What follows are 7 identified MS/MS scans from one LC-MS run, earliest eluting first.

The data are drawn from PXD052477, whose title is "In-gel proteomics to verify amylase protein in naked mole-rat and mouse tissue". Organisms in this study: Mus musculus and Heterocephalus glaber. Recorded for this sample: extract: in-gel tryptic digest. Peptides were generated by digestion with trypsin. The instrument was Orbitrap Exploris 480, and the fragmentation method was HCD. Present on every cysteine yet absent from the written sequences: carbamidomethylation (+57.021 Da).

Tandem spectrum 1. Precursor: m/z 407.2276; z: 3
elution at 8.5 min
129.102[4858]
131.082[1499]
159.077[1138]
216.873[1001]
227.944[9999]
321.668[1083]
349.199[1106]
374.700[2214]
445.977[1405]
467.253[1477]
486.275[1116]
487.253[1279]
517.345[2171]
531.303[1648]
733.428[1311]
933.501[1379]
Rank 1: SAKAESETLRK, high
Modified residues: none
Precursor neutral mass: 1218.661 Da
Order not fixed by the main ion series: S1-A2, A4-E5, S6-E7, T8-K11
Assigned peaks: 517.345 is y4, 733.428 is y6, 933.501 is y8, 467.253 is y8++, 531.303 is y9++, 159.077 is b2, 487.253 is b5, 129.102 is y1-H2O, 131.082 is a2

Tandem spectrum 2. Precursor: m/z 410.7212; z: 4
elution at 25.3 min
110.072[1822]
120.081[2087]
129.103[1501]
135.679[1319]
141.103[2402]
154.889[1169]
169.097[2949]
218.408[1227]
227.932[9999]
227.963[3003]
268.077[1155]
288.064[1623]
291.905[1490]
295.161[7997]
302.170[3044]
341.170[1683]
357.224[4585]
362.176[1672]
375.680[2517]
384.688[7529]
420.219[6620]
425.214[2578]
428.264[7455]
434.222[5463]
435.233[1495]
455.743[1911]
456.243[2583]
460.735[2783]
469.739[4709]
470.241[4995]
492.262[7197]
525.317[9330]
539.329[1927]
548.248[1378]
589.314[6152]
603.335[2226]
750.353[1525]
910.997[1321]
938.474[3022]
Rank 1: TGKAEHGSVALPAVM(+15.99)R, high
Modified residues: oxidation on M15
Precursor neutral mass: 1638.856 Da
Order not fixed by the main ion series: T1-G7, A13-R16
Assigned peaks: 492.262 is y4, 589.314 is y5, 295.161 is y5++, 341.170 is b7++, 384.688 is b8++, 434.222 is b9++, 938.474 is b10, 469.739 is b10++, 357.224 is y3-CH4SO, 428.264 is y4-CH4SO, 525.317 is y5-CH4SO, 750.353 is b8-H2O, 375.680 is b8-H2O++, 425.214 is b9-H2O++, 460.735 is b10-H2O++, 141.103 is int. PA-CO, 169.097 is int. PA, 110.072 is imm. H, 470.241 is b10++ 13C

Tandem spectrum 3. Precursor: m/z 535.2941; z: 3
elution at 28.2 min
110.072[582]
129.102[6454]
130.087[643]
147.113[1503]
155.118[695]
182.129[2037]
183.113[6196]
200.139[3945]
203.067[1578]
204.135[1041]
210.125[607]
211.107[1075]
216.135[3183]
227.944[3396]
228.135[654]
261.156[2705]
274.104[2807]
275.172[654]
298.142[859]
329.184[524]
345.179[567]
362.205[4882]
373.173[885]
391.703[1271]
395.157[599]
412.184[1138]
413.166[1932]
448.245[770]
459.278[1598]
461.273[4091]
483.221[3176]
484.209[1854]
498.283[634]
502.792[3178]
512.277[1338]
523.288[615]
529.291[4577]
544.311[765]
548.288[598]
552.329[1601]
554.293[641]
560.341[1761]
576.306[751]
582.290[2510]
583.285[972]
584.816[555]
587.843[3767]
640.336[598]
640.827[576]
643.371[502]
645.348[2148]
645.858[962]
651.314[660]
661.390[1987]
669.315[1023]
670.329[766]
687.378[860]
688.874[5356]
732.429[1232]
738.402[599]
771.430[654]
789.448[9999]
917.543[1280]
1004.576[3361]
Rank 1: QVSDAVSKGATVVTGGK, very high
Modified residues: none
Precursor neutral mass: 1602.860 Da
Order not fixed by the main ion series: S3-D4
Assigned peaks: 147.113 is y1, 204.135 is y2, 261.156 is y3, 362.205 is y4, 461.273 is y5, 560.341 is y6, 661.390 is y7, 732.429 is y8, 789.448 is y9, 917.543 is y10, 459.278 is y10++, 1004.576 is y11, 502.792 is y11++, 552.329 is y12++, 587.843 is y13++, 688.874 is y15++, 738.402 is y16++, 228.135 is b2, 129.102 is y1-H2O, 130.087 is y1-NH3, 345.179 is y4-NH3, 210.125 is b2-H2O, 211.107 is b2-NH3, 298.142 is b3-NH3, 412.184 is b4-H2O, 413.166 is b4-NH3, 483.221 is b5-H2O, 484.209 is b5-NH3, 582.290 is b6-H2O, 669.315 is b7-H2O, 200.139 is a2, 529.291 is prec-H2O+++, 203.067 is int. SD, 216.135 is int. SK, 274.104 is int. SDA, 329.184 is int. GATV, 373.173 is int. VSDA

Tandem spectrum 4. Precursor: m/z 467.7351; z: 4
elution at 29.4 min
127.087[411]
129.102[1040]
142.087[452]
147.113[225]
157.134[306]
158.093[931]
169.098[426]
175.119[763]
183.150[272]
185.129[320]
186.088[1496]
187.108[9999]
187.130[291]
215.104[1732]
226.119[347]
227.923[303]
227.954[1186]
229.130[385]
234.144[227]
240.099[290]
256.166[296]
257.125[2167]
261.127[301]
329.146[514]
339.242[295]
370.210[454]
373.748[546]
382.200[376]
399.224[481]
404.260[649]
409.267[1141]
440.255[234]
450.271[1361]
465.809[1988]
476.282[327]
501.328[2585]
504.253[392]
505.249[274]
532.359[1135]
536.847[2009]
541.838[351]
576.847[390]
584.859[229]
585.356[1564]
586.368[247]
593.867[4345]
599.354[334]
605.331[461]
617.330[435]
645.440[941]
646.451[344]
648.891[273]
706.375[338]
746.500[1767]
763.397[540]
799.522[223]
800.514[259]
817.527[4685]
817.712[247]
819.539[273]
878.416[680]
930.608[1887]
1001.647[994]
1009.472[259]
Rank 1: IDKLM(+15.99)IEMDGTENKSK, high
Modified residues: oxidation on M5
Precursor neutral mass: 1866.911 Da
Order not fixed by the main ion series: I1-M5, I6-E7, N13-K14
Assigned peaks: 147.113 is y1, 234.144 is y2, 476.282 is y4, 605.331 is y5, 706.375 is y6, 763.397 is y7, 382.200 is y7++, 878.416 is y8, 1009.472 is y9, 617.330 is b5, 129.102 is y1-H2O

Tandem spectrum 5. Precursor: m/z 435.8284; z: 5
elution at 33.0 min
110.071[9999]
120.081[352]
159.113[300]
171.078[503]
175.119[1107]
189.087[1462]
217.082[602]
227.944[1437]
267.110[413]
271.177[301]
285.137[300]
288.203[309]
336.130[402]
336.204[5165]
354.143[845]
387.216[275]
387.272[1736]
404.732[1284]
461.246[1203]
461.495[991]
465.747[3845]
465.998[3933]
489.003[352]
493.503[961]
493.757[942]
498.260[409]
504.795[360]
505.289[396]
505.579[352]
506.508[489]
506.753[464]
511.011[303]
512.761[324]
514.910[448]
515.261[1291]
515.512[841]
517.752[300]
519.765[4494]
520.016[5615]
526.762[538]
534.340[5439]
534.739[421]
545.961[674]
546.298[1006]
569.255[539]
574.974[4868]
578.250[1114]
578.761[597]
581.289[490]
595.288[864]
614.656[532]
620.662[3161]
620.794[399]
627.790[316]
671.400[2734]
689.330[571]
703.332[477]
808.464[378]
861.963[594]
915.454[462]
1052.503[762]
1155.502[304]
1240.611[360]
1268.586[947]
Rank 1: VSEHSGGRDLESLHHFVLR, very high
Modified residues: none
Precursor neutral mass: 2174.106 Da
Order not fixed by the main ion series: V1-E3, G6-E11
Assigned peaks: 175.119 is y1, 288.203 is y2, 387.272 is y3, 534.340 is y4, 671.400 is y5, 336.204 is y5++, 808.464 is y6, 404.732 is y6++, 504.795 is y8++, 545.961 is y14+++, 861.963 is y15++, 574.974 is y15+++, 620.662 is y16+++, 627.790 is b12++, 271.177 is y2-NH3, 159.113 is a2, 189.087 is int. SE-CO, 217.082 is int. SE, 267.110 is int. EH, 285.137 is int. HF, 336.130 is int. SEH-H2O, 354.143 is int. SEH, 110.071 is imm. H, 120.081 is imm. F, 546.298 is y14+++ 13C

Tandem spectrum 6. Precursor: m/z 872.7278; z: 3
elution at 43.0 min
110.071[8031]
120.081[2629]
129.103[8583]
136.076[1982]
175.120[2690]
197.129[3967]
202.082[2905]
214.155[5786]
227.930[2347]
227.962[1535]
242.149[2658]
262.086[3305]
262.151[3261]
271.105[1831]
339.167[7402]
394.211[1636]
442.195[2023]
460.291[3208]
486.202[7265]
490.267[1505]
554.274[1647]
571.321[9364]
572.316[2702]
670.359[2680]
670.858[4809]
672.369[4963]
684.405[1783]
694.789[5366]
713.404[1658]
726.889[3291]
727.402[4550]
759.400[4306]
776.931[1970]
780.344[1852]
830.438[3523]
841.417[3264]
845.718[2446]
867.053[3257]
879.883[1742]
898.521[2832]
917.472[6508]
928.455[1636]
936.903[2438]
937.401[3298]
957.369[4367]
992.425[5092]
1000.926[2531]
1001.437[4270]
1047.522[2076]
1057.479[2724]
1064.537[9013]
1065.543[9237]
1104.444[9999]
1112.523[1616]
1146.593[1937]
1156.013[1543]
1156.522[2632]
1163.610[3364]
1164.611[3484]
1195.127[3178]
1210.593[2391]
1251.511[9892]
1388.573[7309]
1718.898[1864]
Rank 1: QLNM(+15.99)IQNAEAVHFFCNYEESR, very high
Modified residues: oxidation on M4
Precursor neutral mass: 2615.162 Da
Order not fixed by the main ion series: Q1-L2, N3-M4, A8-V11, C15-E19
Assigned peaks: 175.120 is y1, 262.151 is y2, 957.369 is y7, 1104.444 is y8, 1251.511 is y9, 1388.573 is y10, 694.789 is y10++, 879.883 is y14++, 936.903 is y15++, 1000.926 is y16++, 1057.479 is y17++, 242.149 is b2, 992.425 is y16-NH3++, 339.167 is b3-NH3, 486.202 is b4-NH3, 1210.593 is b11-H2O, 214.155 is a2, 867.053 is prec-NH3+++, 262.086 is int. NM(+15.99), 110.071 is imm. H, 120.081 is imm. F, 136.076 is imm. Y, 937.401 is y15++ 13C
Probably mixed in: KVTSVVFHPSQELVFSASPDATIR, charge 3, m/z 872.46; its peaks: 460.291 is y4, 672.369 is y6, 759.400 is y7, 830.438 is y8, 898.521 is b8, 917.472 is y9, 1064.537 is y10, 1163.610 is y11

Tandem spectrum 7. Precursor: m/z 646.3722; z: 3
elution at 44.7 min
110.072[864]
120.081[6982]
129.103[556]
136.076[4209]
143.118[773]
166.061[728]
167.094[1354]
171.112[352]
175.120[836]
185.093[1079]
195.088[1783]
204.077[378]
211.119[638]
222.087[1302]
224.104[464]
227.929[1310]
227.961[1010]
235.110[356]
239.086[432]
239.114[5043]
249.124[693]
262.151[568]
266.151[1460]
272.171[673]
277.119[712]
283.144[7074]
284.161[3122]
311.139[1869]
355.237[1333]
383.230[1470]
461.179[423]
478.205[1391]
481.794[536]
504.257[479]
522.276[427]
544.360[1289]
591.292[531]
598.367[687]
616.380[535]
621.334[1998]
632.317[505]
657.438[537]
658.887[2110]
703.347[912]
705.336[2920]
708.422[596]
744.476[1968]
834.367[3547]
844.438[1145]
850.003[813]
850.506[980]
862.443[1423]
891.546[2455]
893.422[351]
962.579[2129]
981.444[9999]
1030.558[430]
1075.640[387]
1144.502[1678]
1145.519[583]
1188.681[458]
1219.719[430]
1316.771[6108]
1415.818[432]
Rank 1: THPSVVPGSIAFSLLQRK, very high
Modified residues: none
Precursor neutral mass: 1936.095 Da
Order not fixed by the main ion series: T1-H2, P3-V5, G8-S9, L15-K18
Assigned peaks: 544.360 is y4, 657.438 is y5, 744.476 is y6, 891.546 is y7, 962.579 is y8, 481.794 is y8++, 1219.719 is y11, 1316.771 is y12, 658.887 is y12++, 1415.818 is y13, 708.422 is y13++, 850.003 is y16++, 239.114 is b2, 522.276 is b5, 621.334 is b6, 862.443 is b9, 129.103 is y1-H2O, 504.257 is b5-H2O, 844.438 is b9-H2O, 211.119 is a2, 266.151 is int. PSV-H2O, 284.161 is int. PSV, 355.237 is int. LLQ, 383.230 is int. PSVV, 110.072 is imm. H, 120.081 is imm. F, 850.506 is y16++ 13C